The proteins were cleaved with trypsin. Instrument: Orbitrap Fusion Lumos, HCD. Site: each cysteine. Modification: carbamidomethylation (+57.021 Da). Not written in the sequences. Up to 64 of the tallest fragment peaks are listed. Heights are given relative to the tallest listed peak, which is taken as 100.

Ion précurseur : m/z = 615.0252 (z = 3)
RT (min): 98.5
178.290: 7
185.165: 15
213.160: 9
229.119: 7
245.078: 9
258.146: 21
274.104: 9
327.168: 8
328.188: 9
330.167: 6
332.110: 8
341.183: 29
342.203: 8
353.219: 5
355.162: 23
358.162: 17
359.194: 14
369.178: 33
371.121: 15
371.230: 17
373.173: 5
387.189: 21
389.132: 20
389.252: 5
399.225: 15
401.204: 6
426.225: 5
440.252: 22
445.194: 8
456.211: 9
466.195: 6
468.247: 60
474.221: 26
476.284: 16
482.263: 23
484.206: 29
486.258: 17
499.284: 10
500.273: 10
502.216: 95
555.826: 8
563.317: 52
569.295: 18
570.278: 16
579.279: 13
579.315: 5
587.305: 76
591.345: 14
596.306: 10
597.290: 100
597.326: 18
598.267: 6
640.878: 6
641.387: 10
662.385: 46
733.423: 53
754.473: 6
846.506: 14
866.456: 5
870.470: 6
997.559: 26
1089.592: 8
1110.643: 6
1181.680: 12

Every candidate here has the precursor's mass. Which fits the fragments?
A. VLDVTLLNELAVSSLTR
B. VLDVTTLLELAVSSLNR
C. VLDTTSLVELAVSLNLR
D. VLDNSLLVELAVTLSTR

A: VLDVTLLNELAVSSLTR.

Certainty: 99%
Interpreted peaks: 389.252 y3; 476.284 y4; 563.317 y5; 662.385 y6; 733.423 y7; 846.506 y8; 1089.592 y10; 213.160 b2; 328.188 b3; 641.387 b6; 754.473 b7; 997.559 b9; 1110.643 b10; 1181.680 b11; 185.165 a2; 258.146 int(AVS); 371.230 int(LAVS)